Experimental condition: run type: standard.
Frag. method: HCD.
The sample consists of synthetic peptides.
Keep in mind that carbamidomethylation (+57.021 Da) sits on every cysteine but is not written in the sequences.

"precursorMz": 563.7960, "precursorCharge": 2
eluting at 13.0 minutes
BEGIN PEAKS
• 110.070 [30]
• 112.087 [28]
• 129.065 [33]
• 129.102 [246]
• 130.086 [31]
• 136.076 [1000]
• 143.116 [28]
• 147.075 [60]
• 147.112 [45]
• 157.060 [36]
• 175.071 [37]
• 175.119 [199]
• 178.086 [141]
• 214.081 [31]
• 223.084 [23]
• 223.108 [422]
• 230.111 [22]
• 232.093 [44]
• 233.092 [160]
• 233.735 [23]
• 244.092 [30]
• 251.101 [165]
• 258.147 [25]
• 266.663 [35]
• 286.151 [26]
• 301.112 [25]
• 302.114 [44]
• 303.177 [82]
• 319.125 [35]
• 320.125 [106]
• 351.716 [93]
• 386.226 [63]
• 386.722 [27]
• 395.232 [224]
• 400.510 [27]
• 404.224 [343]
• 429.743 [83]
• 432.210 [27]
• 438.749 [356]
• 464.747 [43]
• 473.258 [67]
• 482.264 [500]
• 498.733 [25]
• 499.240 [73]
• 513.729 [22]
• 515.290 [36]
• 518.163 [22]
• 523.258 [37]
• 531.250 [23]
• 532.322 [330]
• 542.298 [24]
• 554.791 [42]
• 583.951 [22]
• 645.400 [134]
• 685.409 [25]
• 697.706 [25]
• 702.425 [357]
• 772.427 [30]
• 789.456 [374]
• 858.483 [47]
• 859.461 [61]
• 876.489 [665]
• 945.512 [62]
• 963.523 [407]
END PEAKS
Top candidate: YSSSGLKTQR, secure
Calculated monoisotopic mass: 1125.5778 Da
Intensity explained: 86%
Bonds covered: 9 of 9
Ions assigned:
m/z 136.076: imm(Y)
m/z 876.489: y8
m/z 482.264: y9(2+)
m/z 223.108: a2
m/z 963.523: y9
m/z 789.456: y7
m/z 702.425: y6
m/z 438.749: y8(2+)
m/z 404.224: y3
m/z 532.322: y4
m/z 395.232: y7(2+)
m/z 175.119: y1
m/z 251.101: b2
m/z 233.092: b2-18
m/z 645.400: y5
m/z 320.125: b3-18
m/z 351.716: y6(2+)
m/z 429.743: y8-18(2+)
m/z 303.177: y2
m/z 473.258: y9-18(2+)
m/z 386.226: y7-18(2+)
m/z 945.512: y9-18
m/z 859.461: y8-17
m/z 147.075: internal-SS-28
m/z 858.483: y8-18
m/z 232.093: internal-SSG
m/z 554.791: precursor-18(2+)
m/z 175.071: internal-SS
m/z 515.290: y4-17
m/z 157.060: internal-SS-18
m/z 319.125: internal-SSSG
m/z 214.081: internal-SSG-18
m/z 772.427: y7-17
m/z 112.087: imm(R-17)
m/z 386.722: y7-17(2+)
m/z 286.151: y2-17
m/z 258.147: internal-SGL
m/z 230.111: internal-TQ